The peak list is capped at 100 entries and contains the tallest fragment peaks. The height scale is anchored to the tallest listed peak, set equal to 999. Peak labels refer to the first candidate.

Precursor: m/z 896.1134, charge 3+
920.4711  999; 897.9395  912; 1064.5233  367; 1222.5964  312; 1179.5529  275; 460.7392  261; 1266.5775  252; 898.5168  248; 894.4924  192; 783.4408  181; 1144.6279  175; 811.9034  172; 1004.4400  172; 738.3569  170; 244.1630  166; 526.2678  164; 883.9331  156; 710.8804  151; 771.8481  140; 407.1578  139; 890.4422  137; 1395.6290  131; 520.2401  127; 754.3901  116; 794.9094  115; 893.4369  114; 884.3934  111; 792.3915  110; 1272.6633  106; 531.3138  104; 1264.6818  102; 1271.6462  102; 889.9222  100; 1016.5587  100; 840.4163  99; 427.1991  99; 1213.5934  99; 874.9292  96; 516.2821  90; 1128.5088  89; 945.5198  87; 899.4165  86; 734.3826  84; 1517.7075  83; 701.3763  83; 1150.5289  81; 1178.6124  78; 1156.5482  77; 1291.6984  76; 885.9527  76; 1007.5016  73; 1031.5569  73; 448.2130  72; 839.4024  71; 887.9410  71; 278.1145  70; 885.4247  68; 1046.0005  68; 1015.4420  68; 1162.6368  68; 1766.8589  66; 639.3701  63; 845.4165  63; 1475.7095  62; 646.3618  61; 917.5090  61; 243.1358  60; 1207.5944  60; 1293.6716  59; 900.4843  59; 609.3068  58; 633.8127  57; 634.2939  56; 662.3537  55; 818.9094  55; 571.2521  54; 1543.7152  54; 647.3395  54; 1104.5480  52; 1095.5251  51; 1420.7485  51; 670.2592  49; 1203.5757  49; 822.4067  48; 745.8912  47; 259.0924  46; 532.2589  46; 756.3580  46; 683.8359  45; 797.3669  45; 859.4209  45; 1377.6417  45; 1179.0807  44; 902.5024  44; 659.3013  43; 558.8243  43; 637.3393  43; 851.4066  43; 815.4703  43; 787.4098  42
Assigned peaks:
mz,ion
243.1358,b2
244.1630,y2
460.7392,y8++
516.2821,b10++
531.3138,y5
637.3393,b12-H2O++
646.3618,b12++
710.8804,b13++
734.3826,b7
754.3901,b14++
771.8481,y14++
811.9034,b15++
840.4163,b16++
874.9292,b17-H2O++
883.9331,b17++
890.4422,p-NH3+++
920.4711,y8
1007.5016,y9
1031.5569,b10
1064.5233,y10
1144.6279,b11
1156.5482,b22-H2O++
1179.0807,y22++
1179.5529,y11
1213.5934,y23-H2O++
1222.5964,y23++
1266.5775,y12
1291.6984,b12
1395.6290,y13
1420.7485,b13
1766.8589,b17
Likeliest peptide: IESPVAHPSLIFESDGSPYESSIPK [very high, 99%]
Modifications: none | Chemical formula: C121H184N28O41 | Share of listed intensity explained: 44% | Cleavages seen: 13 of 24 | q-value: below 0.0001 | Measured neutral mass: 2685.318 Da | Order not shown by the fragments: I1-E2, P4-H7, P8-L10, P18-E20, S21-I23, P24-K25

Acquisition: The origin of the sample is Arabidopsis thaliana. The sample: extract: IgG bead affinity purification, in-gel tryptic digest. The protein sample was treated with trypsin for digestion. Instrument of acquisition: maXis.